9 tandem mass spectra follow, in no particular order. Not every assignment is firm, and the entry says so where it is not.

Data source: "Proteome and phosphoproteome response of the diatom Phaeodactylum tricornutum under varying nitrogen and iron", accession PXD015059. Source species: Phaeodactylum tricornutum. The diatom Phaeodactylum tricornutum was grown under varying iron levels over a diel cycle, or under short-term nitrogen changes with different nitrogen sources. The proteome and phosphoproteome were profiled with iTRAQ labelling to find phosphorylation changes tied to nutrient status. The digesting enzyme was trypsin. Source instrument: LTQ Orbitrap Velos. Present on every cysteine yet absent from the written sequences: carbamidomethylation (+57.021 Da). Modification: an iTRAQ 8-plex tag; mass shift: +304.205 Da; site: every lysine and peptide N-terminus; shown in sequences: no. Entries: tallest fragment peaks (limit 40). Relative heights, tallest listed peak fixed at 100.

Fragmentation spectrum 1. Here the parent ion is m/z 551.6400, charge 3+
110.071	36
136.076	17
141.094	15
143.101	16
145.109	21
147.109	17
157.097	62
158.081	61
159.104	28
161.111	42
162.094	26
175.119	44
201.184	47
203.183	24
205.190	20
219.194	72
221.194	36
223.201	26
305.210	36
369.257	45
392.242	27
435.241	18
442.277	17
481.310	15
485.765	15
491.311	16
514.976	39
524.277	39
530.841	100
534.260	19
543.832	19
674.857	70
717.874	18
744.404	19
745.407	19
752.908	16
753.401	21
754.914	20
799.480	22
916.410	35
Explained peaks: none made
Ranking: unidentified

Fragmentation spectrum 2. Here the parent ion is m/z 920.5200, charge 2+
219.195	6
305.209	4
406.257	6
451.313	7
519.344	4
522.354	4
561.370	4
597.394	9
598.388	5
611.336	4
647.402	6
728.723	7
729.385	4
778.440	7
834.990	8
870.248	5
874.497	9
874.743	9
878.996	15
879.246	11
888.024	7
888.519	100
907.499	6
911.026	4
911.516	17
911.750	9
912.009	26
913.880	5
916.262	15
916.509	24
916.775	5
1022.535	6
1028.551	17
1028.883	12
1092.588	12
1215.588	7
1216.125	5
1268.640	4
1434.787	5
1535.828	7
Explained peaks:
1434.787 y13
406.257 b1
519.344 b2
647.402 b3
888.519 p-CH4SO++
911.516 p-H2O++
912.009 p-NH3++
Ranking:
1. TLQGGIGVVEM(ox)LFR - 40%
2. none of these - 60%

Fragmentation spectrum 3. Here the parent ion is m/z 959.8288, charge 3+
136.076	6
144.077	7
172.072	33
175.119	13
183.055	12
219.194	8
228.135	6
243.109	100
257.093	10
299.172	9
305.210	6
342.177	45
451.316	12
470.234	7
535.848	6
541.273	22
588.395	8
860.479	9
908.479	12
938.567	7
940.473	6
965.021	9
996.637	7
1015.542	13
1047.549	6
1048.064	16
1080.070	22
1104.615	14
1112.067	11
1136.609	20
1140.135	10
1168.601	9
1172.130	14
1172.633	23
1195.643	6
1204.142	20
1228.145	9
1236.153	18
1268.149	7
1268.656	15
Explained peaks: none made
Ranking: no confident match

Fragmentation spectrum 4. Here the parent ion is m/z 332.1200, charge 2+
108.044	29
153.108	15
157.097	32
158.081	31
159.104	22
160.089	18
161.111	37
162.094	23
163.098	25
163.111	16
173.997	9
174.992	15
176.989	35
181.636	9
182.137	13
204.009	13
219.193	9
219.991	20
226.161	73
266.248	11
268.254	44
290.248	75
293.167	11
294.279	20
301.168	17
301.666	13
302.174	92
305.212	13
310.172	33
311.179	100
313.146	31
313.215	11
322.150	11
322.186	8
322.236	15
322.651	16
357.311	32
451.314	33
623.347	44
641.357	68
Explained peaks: none made
Ranking: not identified

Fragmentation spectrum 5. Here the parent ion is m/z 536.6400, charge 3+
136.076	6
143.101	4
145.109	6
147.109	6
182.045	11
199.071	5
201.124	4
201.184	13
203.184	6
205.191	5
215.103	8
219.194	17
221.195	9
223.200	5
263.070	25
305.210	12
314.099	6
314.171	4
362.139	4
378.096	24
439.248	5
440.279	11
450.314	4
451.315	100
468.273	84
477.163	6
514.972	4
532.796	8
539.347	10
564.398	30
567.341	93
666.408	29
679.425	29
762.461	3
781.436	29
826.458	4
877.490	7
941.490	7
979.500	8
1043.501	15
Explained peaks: none made
Ranking: not identified

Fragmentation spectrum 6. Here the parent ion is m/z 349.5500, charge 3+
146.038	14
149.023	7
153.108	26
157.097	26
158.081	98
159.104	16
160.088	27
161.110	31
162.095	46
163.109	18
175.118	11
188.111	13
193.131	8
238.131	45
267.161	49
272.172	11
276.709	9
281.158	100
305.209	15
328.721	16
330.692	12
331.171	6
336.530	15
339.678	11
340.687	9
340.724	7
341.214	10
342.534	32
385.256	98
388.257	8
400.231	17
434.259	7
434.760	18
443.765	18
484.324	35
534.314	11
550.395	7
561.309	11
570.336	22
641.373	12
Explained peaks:
175.118 y1
272.172 y2
400.231 y3
570.336 y5
641.373 y6
534.314 b3
Ranking:
1. TAGLQPR - 85%
2. none of these - 15%
Matched intensity: 9%

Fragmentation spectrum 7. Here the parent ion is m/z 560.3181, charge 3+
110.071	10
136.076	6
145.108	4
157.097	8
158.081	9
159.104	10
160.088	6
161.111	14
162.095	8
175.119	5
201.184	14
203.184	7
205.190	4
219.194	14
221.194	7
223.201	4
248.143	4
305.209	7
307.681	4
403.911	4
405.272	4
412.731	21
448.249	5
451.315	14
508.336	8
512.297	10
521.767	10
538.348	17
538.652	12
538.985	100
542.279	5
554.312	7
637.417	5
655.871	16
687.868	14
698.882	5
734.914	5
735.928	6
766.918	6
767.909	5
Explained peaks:
451.315 y1
538.348 y2
637.417 y3
412.731 b4++
448.249 b5++
521.767 b6++
538.985 p-CH4SO+++
554.312 p-H2O+++
305.209 whole tag
Ranking:
1. TRFDAM(ox)VSK - 85%
2. none of these - 15%
Matched intensity: 44%

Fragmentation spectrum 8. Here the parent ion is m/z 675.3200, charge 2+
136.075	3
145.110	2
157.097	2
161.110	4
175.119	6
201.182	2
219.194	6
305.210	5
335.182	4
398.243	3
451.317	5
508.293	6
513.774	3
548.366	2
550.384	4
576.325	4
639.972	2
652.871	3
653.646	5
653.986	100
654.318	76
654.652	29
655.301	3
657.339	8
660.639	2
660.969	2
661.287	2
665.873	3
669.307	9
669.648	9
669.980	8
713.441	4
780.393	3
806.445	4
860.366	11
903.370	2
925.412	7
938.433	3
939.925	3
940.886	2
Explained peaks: none made
Ranking: unassigned

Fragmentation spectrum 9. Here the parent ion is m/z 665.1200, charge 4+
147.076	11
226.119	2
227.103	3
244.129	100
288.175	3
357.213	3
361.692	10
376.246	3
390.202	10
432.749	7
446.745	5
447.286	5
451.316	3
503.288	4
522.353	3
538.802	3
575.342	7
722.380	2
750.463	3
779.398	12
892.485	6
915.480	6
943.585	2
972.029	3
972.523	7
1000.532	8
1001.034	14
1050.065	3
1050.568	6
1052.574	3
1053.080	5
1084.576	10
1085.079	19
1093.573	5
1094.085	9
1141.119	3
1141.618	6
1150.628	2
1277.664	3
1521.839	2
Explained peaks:
147.076 y1
244.129 y2
357.213 y3
376.246 b1
447.286 b2
575.342 b3
226.119 y2-H2O
227.103 y2-NH3
Ranking:
1. AAQMGILAFMVHEQLGVSLLPQ - 90%
Matched intensity: 42%